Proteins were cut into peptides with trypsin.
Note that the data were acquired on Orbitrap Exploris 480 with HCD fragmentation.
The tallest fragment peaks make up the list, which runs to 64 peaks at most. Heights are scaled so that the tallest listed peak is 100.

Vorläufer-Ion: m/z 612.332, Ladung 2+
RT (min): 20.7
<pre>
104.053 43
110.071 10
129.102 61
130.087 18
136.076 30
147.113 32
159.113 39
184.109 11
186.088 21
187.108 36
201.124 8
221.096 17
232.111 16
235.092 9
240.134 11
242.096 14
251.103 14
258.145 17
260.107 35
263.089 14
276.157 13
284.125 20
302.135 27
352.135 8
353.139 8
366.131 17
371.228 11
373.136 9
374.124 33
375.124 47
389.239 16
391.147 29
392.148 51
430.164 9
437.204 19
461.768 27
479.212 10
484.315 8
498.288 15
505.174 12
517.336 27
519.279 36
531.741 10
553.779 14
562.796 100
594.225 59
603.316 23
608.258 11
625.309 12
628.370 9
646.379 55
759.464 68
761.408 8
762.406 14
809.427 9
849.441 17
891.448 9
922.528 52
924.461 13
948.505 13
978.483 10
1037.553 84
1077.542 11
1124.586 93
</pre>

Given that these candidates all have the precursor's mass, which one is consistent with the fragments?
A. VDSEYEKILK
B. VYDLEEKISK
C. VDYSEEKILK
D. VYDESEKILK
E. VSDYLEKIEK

It is E, VSDYLEKIEK.

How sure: very strong
Labelled peaks: 129.102: y1-18, 130.087: y1-17, 136.076: imm. Y, 147.113: y1, 159.113: a2, 187.108: b2, 258.145: y2-18, 276.157: y2, 284.125: b3-18, 302.135: b3, 366.131: int SDY, 371.228: y3-18, 389.239: y3, 461.768: y7^2+, 479.212: int SDYL, 484.315: int LEKI, 517.336: y4, 519.279: y8^2+, 562.796: y9^2+, 628.370: y5-18, 646.379: y5, 759.464: y6, 922.528: y7, 948.505: b8, 1037.553: y8, 1077.542: b9, 1124.586: y9